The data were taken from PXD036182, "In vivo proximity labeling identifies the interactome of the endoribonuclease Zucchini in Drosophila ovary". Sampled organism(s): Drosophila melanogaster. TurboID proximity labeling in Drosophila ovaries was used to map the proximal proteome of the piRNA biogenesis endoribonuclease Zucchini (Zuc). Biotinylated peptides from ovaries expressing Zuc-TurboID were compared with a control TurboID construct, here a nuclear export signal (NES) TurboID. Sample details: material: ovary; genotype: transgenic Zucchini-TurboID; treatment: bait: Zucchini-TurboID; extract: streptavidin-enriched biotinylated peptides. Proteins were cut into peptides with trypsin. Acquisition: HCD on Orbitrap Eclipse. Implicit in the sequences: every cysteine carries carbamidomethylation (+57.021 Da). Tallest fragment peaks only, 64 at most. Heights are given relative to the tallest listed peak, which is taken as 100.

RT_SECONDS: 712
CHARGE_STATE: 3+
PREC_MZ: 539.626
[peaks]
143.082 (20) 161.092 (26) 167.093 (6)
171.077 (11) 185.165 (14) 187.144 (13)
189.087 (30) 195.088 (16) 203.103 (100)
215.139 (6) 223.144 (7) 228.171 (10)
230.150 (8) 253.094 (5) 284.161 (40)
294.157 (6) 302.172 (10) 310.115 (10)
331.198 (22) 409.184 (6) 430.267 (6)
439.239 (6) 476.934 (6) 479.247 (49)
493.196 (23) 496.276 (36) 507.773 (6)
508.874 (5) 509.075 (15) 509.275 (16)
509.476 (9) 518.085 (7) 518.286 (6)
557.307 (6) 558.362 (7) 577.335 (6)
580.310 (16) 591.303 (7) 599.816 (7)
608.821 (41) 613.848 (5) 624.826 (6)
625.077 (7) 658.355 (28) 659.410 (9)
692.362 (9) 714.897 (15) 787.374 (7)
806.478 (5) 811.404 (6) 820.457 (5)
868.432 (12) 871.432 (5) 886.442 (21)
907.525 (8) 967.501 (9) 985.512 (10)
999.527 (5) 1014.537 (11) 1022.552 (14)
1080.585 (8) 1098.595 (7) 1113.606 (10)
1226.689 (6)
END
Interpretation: STLVGHDTFTKVKPS
Chance of being right: 0.99
Chemical formula: C72H117N19O23 | Cleavages seen: 12 of 14 | Protein: Streptavidin (P22629) | Precursor neutral mass: 1615.856 Da | Peptide ends: one end was not made by the enzyme | Order not shown by the fragments: S1-T2, P14-S15
Fragment assignments: 161.092: a2+, 167.093: internal GH-CO, 171.077: b2-H2O+, 187.144: internal TL-CO, 189.087: b2+, 195.088: internal GH, 203.103: y2+, 215.139: internal TL, 228.171: internal KV, 230.150: internal TK, 253.094: internal HD, 284.161: b3-H2O+, 294.157: internal VGH, 302.172: b3+, 310.115: internal GHD, 331.198: y3+, 409.184: internal VGHD, 430.267: y4+, 439.239: y12+++, 476.934: y13+++, 558.362: y5+, 580.310: y10++, 599.816: y11-H2O++, 608.821: y11++, 658.355: y12++, 659.410: y6+, 714.897: y13++, 806.478: y7+, 811.404: b8+, 907.525: y8+, 1022.552: y9+